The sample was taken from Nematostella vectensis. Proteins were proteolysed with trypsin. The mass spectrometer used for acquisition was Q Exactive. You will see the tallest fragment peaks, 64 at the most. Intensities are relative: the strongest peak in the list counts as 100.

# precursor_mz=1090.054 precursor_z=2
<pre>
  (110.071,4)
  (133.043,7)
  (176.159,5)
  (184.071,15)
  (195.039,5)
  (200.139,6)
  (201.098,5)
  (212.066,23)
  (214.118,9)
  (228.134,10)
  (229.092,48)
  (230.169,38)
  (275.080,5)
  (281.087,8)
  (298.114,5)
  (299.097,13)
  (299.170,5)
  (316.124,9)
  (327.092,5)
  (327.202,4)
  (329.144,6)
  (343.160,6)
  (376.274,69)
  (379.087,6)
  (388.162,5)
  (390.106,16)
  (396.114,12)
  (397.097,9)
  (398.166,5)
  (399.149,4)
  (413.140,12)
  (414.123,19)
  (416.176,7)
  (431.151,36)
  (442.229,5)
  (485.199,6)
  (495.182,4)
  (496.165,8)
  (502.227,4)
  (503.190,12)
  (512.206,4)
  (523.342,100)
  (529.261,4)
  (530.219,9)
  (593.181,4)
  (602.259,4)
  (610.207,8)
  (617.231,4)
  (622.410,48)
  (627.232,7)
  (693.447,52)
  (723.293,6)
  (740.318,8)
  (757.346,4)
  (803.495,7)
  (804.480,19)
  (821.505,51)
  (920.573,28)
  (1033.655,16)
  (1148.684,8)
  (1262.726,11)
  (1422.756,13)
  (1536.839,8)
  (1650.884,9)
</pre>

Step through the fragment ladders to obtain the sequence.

The 2+ precursor ion, m/z 1090.054, has neutral mass 2178.093 Da.

y ladder from the C-terminus, baseline water + proton = 19.018:
y1 376.274: +357.256 = K(+229.16)
y2 523.342: +147.068 = F
y3 622.410: +99.068 = V
y4 693.447: +71.037 = A
y5 821.505: +128.058 = Q
y6 920.573: +99.068 = V
y7 1033.655: +113.082 = L/I
y8 1148.684: +115.029 = D
y9 1262.726: +114.042 = N
y10 1422.756: +160.030 = C(+57.02)
Final y -> MH+: 756.34 = a gap, not read here

Starting from a proton (1.007), the b series reads from the N-terminus:
b2 229.092: +228.085 = tentatively M + P, or N + N, order unknown
b3 316.124: +87.032 = S
b4 431.151: +115.027 = D
b5 530.219: +99.068 = V
b7 757.346: +227.127 = tentatively A + R, or L/I + N, or Q + V, order unknown

Putting the steps together: [228.085]SDV[227.127]C[+57.0215]NDLVQAVFK[+229.1629]. This is not a full sequence. Mass does not tell L from I, so L stands for either.

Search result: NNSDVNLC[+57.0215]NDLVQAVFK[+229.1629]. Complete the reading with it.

- NN: calculated 228.086, observed 228.085
- NL: calculated 227.127, observed 227.127
Total: 2178.094 Da calculated, 2178.093 Da from the precursor.

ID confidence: 0.99
Ion assignments: imm(C(cam)) (133.043) | NL-CO internal (200.139) | a2 (201.098) | b2-NH3 (212.066) | VN internal (214.118) | NL internal (228.134) | b2 (229.092) | tag ion (230.169) | C[+57.0215]N internal (275.080) | b3-H2O (298.114) | b3-NH3 (299.097) | VQA internal (299.170) | b3 (316.124) | VNL internal (327.202) | DVN internal (329.144) | NDL internal (343.160) | y1 (376.274) | NLC[+57.0215] internal (388.162) | C[+57.0215]ND internal (390.106) | b4-H2O (413.140) | b4-NH3 (414.123) | NSDV internal (416.176) | b4 (431.151) | DVNL internal (442.229) | a5 (502.227) | LC[+57.0215]ND internal (503.190) | b5-H2O (512.206) | y2 (523.342) | b5 (530.219) | y3 (622.410) | b6-NH3 (627.232) | y4 (693.447) | b7-NH3 (740.318) | b7 (757.346) | y5-NH3 (804.480) | y5 (821.505) | y6 (920.573) | y7 (1033.655) | y8 (1148.684) | y9 (1262.726) | y10 (1422.756)